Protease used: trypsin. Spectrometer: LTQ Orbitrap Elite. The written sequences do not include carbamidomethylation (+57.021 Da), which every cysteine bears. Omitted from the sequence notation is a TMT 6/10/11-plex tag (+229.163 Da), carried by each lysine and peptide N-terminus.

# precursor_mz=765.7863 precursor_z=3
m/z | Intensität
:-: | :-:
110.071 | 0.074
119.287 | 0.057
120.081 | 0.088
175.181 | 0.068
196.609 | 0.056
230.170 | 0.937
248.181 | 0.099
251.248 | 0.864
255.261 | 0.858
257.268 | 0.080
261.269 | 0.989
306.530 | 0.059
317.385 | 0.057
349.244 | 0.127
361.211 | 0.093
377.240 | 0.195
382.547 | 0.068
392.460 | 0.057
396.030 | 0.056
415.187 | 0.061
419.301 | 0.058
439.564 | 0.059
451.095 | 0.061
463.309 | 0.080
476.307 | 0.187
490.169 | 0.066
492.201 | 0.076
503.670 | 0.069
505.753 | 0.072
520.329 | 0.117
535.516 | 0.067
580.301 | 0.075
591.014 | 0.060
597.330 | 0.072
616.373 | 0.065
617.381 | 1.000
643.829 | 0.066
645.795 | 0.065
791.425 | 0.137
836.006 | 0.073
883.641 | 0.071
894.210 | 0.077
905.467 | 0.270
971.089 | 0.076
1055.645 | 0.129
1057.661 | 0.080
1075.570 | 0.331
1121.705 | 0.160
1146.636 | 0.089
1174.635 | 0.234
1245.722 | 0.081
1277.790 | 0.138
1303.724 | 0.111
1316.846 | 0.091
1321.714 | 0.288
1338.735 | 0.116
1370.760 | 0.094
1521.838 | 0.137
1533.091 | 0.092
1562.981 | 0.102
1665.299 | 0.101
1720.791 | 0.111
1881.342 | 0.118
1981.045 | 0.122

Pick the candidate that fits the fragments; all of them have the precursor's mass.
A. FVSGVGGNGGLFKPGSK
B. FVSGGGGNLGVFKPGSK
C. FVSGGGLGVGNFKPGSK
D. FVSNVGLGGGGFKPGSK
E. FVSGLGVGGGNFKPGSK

It's B: FVSGGGGNLGVFKPGSK.

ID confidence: confident
Fragment matches: 120.08 F immonium; 230.17 whole tag; 349.24 a1; 377.24 b1; 463.31 y2; 476.31 b2; 520.33 y3; 617.38 y4; 791.43 b7; 905.47 b8; 1075.57 b10; 1121.71 y6; 1174.64 b11; 1277.79 y8; 1321.71 b12